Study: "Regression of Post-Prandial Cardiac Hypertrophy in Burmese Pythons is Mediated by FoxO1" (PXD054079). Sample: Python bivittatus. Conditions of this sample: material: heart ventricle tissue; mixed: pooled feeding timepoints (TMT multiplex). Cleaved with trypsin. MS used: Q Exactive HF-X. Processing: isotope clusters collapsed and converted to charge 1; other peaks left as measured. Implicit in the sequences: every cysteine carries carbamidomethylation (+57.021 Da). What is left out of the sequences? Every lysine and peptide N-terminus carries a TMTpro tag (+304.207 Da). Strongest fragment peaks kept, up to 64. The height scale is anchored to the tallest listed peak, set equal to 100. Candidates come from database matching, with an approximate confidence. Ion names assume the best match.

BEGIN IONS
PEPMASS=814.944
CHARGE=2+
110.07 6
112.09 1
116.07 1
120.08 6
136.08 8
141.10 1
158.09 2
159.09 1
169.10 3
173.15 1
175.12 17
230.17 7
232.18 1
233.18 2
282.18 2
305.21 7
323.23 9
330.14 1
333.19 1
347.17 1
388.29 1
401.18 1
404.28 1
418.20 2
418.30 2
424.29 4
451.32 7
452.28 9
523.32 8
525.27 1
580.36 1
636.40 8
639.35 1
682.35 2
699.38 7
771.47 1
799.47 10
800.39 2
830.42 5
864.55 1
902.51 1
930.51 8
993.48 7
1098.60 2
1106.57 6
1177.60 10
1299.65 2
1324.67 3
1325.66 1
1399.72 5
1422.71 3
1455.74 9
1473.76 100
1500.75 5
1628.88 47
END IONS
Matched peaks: 175.12 y1 +R; 347.17 y3 +GD; 418.20 y4 +A; 699.38 y7 +PAI; 830.42 y8 +M; 993.48 y9 +Y; 1106.57 y10 +L; 1177.60 y11 +A; 452.28 b1 +F; 523.32 b2 +A; 636.40 b3 +L; 799.47 b4 +Y; 930.51 b5 +M; 1098.60 b7 +PA; 158.09 y1-NH3; 330.14 y3-NH3; 401.18 y4-NH3; 682.35 y7-NH3; 424.29 a1; 771.47 a4; 902.51 a5; 1628.88 prec; 282.18 internal-PAI; 525.27 internal-PAIAGD; 112.09 Imm-R-NH3; 120.08 Imm-F; 136.08 Imm-Y; 305.21 cleaved tag
Sequences that fit:
- FALYMPAIAGDR [99%]
PTMs: only the fixed ones | Formula: C69[13C]7H118N16[15N]2O19S | Intensity explained: 50% | Bond coverage: 9 of 11 | Protein match: Adenosine deaminase (ADA, A0A9F5IFY3) | Species: Python bivittatus | Residues the ladder does not order: P6-A7, G10-D11